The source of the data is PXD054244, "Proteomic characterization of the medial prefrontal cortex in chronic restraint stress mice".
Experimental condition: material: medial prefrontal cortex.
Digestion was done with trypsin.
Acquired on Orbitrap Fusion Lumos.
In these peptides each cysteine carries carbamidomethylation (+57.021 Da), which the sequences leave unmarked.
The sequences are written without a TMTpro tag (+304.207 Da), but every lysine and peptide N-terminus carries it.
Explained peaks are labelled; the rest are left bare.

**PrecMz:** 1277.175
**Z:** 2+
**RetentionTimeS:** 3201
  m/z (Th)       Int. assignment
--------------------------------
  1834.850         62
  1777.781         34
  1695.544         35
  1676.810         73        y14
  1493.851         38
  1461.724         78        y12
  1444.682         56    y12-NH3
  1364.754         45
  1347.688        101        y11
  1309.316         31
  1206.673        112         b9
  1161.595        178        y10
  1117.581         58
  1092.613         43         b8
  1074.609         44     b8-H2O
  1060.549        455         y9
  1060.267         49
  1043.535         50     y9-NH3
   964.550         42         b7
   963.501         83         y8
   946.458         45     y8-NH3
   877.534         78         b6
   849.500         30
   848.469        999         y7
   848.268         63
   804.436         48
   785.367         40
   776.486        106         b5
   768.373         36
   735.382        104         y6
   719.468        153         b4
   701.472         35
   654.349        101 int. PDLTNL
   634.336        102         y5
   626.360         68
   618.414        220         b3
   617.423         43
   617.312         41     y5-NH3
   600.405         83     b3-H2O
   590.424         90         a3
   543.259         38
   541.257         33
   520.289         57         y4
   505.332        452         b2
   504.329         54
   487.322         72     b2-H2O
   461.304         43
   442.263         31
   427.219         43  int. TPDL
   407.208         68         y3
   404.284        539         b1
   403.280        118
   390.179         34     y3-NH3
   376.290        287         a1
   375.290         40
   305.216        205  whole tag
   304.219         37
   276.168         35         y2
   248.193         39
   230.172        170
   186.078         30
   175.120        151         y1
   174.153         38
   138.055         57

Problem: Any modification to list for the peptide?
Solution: The answer is no.

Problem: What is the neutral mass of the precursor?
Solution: By the relation M = (m/z − 1.00728) × 2, M is 2552.335 Da.

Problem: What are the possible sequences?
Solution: VTITGTSQNWTPDLTNLMTR
Confidence: high, 99%

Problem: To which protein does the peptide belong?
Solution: Olfactory marker protein (Omp, Q64288), residues 78 to 97.